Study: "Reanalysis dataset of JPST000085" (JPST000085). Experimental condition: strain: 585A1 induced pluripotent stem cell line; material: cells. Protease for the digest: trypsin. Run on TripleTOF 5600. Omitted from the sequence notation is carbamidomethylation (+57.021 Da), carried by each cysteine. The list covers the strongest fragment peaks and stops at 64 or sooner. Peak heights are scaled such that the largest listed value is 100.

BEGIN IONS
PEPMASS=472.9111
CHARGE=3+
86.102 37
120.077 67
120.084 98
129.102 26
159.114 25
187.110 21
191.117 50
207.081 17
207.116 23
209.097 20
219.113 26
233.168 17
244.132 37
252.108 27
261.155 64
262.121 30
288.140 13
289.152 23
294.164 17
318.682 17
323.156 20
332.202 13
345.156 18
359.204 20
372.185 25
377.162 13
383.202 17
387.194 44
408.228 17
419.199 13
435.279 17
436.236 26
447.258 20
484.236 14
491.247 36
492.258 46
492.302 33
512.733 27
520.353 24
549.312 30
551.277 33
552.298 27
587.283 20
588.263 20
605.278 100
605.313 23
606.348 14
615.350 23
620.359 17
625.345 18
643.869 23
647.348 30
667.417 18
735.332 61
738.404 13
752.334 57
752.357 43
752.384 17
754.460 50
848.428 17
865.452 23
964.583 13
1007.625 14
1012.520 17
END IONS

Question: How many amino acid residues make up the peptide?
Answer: 12 residues long.

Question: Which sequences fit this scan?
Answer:
#1 AFSVFLFNTENK (confidence 99%)

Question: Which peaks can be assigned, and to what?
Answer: 129.102 = y1-H2O+; 191.117 = a2+; 219.113 = b2+; 244.132 = y2-NH3+; 261.155 = y2+; 288.140 = b3-H2O+; 372.185 = y3-H2O+; 408.228 = int FLF; 447.258 = int SVFL; 491.247 = y4+; 587.283 = y5-H2O+; 588.263 = y5-NH3+; 605.278 = y5+; 647.348 = b6-H2O+; 735.332 = y6-NH3+; 752.357 = y6+; 848.428 = y7-NH3+; 865.452 = y7+; 1012.520 = y8+